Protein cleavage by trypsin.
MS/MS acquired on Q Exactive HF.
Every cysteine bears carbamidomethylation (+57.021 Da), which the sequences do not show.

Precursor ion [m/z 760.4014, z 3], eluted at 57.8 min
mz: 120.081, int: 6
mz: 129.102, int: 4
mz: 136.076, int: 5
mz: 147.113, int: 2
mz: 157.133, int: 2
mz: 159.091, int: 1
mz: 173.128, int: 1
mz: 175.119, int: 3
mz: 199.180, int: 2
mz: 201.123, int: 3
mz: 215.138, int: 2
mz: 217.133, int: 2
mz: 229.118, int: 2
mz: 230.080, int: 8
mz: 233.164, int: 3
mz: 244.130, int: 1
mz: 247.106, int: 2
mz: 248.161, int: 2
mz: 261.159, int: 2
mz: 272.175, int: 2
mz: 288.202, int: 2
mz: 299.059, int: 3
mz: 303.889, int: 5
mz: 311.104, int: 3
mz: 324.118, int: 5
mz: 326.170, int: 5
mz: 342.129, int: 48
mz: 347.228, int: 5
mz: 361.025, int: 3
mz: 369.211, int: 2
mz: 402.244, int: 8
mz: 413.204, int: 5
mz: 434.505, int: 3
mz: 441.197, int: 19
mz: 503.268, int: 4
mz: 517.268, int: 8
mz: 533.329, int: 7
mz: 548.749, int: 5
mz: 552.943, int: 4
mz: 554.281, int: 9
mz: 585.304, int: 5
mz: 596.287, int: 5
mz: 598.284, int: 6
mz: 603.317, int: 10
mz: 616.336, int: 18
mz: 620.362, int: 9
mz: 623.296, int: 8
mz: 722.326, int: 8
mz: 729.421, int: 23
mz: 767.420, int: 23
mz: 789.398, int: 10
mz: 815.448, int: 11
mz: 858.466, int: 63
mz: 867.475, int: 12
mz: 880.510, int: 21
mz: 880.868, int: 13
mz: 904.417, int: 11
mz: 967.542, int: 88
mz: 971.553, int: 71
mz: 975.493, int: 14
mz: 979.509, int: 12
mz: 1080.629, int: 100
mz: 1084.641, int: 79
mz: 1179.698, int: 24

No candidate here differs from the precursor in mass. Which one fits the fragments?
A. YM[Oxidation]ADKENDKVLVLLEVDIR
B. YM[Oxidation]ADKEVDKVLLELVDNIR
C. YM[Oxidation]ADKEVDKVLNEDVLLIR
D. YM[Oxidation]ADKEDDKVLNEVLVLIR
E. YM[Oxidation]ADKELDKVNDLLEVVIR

The answer is B. Compare the matched b and y ions: 3 for A, 12 for B, 7 for C, 3 for D and 3 for E.

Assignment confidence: 99%
Peaks accounted for: 1084.641 y_9, 971.553 y_8, 858.466 y_7, 729.421 y_6, 616.336 y_5, 402.244 y_3, 517.268 y_4, 598.284 b_10++, 136.076 imm Y, 548.749 b_9++, 175.119 y_1, 311.104 b_2, 288.202 y_2, 247.106 b_2-CH4SO
Likely interfering peptide: DPEVLSLFSSVVTK/2 at m/z 760.91, with 147.113 y_1, 248.161 y_2, 342.129 b_3, 347.228 y_3, 441.197 b_4, 533.329 y_5, 554.281 b_5, 620.362 y_6, 880.510 y_8, 967.542 y_9, 1080.629 y_10, 1179.698 y_11